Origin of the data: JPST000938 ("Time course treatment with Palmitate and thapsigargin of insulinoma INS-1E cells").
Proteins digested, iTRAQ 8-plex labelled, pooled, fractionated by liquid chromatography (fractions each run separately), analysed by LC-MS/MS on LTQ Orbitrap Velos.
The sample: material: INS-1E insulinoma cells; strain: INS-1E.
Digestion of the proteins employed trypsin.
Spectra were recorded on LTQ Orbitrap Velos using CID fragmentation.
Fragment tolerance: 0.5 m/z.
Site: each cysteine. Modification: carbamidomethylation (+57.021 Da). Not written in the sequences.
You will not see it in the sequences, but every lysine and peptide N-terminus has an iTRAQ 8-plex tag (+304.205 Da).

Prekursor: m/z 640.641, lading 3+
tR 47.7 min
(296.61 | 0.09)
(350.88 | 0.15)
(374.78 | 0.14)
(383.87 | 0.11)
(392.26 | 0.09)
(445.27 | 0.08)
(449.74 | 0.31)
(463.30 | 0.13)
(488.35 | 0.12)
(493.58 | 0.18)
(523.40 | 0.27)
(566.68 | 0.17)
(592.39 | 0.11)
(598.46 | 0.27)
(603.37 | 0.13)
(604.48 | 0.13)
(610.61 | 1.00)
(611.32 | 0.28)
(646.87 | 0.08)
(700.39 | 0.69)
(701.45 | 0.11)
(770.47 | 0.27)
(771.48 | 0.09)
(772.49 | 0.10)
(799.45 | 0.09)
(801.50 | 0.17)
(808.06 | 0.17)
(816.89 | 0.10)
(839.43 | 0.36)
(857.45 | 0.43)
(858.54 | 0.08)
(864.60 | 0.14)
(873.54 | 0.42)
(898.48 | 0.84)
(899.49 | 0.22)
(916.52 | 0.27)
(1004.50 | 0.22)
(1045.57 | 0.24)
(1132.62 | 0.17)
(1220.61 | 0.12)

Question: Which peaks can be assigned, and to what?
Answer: 350.88 = y6++; 392.26 = y7-H2O++; 445.27 = b2-H2O; 449.74 = y8-H2O++; 463.30 = b2; 488.35 = y4; 523.40 = y9-H2O++; 592.39 = b3-H2O; 603.37 = y5; 610.61 = b8++; 646.87 = y11-H2O++; 700.39 = y6; 701.45 = y6 M+1; 770.47 = b4; 771.48 = b4 M+1; 772.49 = b11-H2O++; 801.50 = y7; 808.06 = b12-H2O++; 816.89 = b12++; 839.43 = b5-H2O; 857.45 = b5; 858.54 = b5 M+1; 864.60 = b13-H2O++; 873.54 = b13++; 916.52 = y8; 1004.50 = b6; 1045.57 = y9-H2O; 1132.62 = y10-H2O; 1220.61 = b8

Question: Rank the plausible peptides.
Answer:
#1 GTFCSFDTPDEAIR [firm]